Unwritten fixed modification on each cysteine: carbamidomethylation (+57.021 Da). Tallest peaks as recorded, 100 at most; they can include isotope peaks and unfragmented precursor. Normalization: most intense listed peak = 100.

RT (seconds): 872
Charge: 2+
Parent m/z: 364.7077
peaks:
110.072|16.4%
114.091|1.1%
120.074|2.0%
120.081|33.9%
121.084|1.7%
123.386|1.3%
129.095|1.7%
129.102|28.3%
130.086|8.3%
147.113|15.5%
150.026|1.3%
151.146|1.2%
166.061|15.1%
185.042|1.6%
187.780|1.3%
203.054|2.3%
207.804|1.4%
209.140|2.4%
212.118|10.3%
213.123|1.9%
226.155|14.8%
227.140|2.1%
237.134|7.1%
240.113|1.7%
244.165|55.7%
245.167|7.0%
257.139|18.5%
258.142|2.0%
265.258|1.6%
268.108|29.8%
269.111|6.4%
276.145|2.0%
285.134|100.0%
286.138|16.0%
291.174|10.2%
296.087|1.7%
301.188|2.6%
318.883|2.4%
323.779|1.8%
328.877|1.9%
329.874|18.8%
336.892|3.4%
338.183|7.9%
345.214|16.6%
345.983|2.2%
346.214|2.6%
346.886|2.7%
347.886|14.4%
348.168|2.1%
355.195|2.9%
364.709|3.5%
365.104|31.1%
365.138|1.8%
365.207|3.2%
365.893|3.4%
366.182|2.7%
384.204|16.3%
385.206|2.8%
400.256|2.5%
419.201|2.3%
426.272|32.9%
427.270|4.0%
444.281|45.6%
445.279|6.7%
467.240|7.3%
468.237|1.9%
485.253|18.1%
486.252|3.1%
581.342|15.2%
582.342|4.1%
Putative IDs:
* FHVTPK (near certain, 98%)
Modifications: none
Molecular formula: C35H53N9O8
Calculated mass: 727.4017 Da
Share of listed intensity explained: 72%
Backbone bonds with an ion: 5 of 5
Neutral mass: 727.401 Da
Order taken from the database: none
Marked peaks: b2 at 285.134 | y2 at 244.165 | y4 at 444.281 | imm F at 120.081 | y4-H2O at 426.272 | y1-H2O at 129.102 | a2 at 257.139 | b4 at 485.253 | y3 at 345.214 | imm H at 110.072 | b3 at 384.204 | b2 M+1 at 286.138 | y1 at 147.113 | y5 at 581.342 | y2-H2O at 226.155 | y5 2+ at 291.174 | y1-NH3 at 130.086 | int HVT at 338.183 | b4-H2O at 467.240 | int HV at 237.134 | y2 M+1 at 245.167 | y5 M+1 at 582.342 | precursor 2+ at 364.709 | precursor 2+ M+1 at 365.207 | b4 M+1 at 486.252 | b3 M+1 at 385.206 | y3 M+1 at 346.214 | int HV-CO at 209.140 | y2-NH3 at 227.140 | a2 M+1 at 258.142 | imm F M+1 at 121.084

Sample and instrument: The specimen is from Homo sapiens. Protease for the digest: trypsin. Fragmented by HCD.